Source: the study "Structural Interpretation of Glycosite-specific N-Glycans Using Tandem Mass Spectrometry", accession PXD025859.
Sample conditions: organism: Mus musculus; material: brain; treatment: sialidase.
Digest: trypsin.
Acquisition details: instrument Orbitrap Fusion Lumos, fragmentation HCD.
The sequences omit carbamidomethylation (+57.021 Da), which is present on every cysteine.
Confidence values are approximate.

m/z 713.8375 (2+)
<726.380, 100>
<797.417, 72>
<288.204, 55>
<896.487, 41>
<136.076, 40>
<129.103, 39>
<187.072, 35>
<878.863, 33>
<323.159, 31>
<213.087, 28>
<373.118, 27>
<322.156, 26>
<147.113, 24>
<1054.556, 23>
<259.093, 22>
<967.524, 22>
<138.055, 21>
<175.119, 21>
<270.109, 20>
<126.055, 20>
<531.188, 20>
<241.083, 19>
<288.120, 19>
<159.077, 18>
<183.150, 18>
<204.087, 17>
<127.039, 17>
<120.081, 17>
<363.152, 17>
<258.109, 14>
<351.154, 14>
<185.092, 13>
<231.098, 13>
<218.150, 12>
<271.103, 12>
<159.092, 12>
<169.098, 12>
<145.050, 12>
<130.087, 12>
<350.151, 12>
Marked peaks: 159.077: internal SA, 169.098: internal AP, 175.119: y1+, 185.092: a2+, 213.087: b2+, 288.204: y2+, 373.118: b3+, 531.188: b5+, 726.380: y6+, 797.417: y7+, 896.487: y8+, 967.524: y9+, 1054.556: y10+
Best match: PDCSAVAPPEDLR (almost certain, 99%)
Modified residues: only the fixed ones | Chemical formula: C59H95N17O22S | Precursor mass error: +3.2 ppm | Explained intensity: 45% | Peptide ends: one end was not made by the enzyme | Stretches of unproven order: P1-D2, P8-D11